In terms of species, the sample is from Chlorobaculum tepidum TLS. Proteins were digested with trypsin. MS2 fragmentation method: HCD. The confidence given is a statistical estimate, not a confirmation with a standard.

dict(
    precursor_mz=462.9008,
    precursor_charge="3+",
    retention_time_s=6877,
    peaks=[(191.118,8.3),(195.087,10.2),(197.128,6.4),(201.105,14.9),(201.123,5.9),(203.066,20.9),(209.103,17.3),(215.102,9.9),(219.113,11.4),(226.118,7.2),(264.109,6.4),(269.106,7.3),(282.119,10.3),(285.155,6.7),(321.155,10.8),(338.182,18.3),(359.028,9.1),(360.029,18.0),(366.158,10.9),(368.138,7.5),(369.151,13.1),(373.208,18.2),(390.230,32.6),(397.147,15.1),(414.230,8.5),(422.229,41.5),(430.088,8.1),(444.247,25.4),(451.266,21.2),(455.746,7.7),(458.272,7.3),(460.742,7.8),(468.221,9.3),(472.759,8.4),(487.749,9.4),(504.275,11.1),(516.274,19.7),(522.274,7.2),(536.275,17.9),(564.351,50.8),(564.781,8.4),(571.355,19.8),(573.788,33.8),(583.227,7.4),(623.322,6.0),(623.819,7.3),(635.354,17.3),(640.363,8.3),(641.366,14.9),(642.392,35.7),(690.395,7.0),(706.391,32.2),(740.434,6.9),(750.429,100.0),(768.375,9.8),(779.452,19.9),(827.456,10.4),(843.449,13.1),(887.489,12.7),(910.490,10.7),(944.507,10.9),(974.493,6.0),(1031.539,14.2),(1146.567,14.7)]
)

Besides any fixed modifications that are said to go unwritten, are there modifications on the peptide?
Yes, the peptide carries oxidation on M10.

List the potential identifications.
- SDIPMHALSM(+15.99)LR 99%

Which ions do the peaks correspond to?
* 203.066 = b2
* 390.230 = y7-64(2+)
* 422.229 = y7(2+)
* 455.746 = y8-64(2+)
* 458.272 = y4-64
* 487.749 = y8(2+)
* 504.275 = y9-64(2+)
* 522.274 = y4
* 536.275 = y9(2+)
* 571.355 = y5-64
* 635.354 = y5
* 642.392 = y6-64
* 706.391 = y6
* 779.452 = y7-64
* 843.449 = y7
* 910.490 = y8-64
* 974.493 = y8
Looks chimeric with: AAVDSGHWLLYR (3+, m/z 463.24): y2 338.182, y3 451.266, y4 564.351, y5 750.429, y6 887.489, y7 944.507, y8 1031.539, y9 1146.567